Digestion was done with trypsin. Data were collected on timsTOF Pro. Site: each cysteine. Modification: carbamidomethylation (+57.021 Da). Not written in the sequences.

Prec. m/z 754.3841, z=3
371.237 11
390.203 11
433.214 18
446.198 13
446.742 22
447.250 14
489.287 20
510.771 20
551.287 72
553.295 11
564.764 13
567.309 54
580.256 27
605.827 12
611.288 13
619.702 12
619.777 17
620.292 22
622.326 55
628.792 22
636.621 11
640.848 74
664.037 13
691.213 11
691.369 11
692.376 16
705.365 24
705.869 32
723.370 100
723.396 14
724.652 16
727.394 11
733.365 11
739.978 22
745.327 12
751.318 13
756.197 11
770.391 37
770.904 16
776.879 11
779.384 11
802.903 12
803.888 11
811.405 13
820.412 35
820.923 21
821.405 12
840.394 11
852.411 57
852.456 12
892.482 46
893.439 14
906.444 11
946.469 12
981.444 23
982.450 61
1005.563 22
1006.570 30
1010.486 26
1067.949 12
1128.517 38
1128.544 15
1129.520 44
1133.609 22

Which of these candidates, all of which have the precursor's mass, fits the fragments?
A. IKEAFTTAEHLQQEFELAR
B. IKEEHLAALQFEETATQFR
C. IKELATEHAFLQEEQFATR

B = IKEEHLAALQFEETATQFR.

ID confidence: secure
Identified fragments: [(433.214, "y3-NH3"), (446.742, "b8^2"), (551.287, "y4"), (564.764, "y9^2"), (567.309, "b10^2"), (619.777, "y10-H2O^2"), (620.292, "b5-NH3"), (622.326, "y5"), (628.792, "y10^2"), (640.848, "b11^2"), (705.365, "b12^2"), (705.869, "b12^2 13C"), (723.370, "y6"), (811.405, "b14-H2O^2"), (820.412, "b14^2"), (852.411, "y7"), (892.482, "b8"), (906.444, "b16^2"), (981.444, "y8"), (1005.563, "b9"), (1010.486, "y17^2"), (1128.517, "y9"), (1129.520, "y9 13C"), (1133.609, "b10")]